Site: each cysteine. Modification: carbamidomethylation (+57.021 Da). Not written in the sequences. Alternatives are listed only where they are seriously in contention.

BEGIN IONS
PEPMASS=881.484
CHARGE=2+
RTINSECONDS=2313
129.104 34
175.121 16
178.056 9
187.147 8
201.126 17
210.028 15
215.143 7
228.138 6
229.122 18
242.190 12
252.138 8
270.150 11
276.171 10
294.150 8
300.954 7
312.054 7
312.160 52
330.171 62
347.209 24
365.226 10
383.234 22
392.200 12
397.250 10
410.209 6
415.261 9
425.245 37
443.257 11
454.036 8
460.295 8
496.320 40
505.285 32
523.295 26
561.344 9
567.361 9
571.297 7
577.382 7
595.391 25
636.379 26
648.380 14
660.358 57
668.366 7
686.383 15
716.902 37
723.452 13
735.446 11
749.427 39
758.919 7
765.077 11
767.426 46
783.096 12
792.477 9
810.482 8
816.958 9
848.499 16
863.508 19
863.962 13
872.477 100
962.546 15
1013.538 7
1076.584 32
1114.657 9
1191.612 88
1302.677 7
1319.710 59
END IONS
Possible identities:
* EVTIKDNNVTSTIATR - 0.99
Share of listed intensity explained: 65%; Backbone bonds with an ion: 15 of 15; Stretches of unproven order: none
Peak labels: [(872.477, "prec-H2O++"), (1191.612, "y11"), (330.171, "b3"), (1319.710, "y12"), (660.358, "y12++"), (312.160, "b3-H2O"), (767.426, "y14++"), (749.427, "y7"), (716.902, "y13++"), (425.245, "b4-H2O"), (1076.584, "y10"), (347.209, "y3"), (229.122, "b2"), (201.126, "a2"), (175.121, "y1"), (848.499, "y8"), (962.546, "y9"), (686.383, "b6"), (648.380, "y6"), (242.190, "internal IK"), (443.257, "b4"), (276.171, "y2"), (415.261, "a4"), (816.958, "y15++"), (561.344, "y5"), (460.295, "y4"), (187.147, "internal TI-CO"), (1302.677, "b12"), (215.143, "internal TI"), (1013.538, "b9"), (668.366, "b6-H2O"), (758.919, "y14-NH3++")]

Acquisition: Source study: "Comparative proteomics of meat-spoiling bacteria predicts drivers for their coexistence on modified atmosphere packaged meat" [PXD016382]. Recorded for this sample: material: bacterial cells; medium: meat simulation medium; time: exponential growth phase. enzyme=trypsin. Which instrument and fragmentation? Q Exactive HF-X and HCD.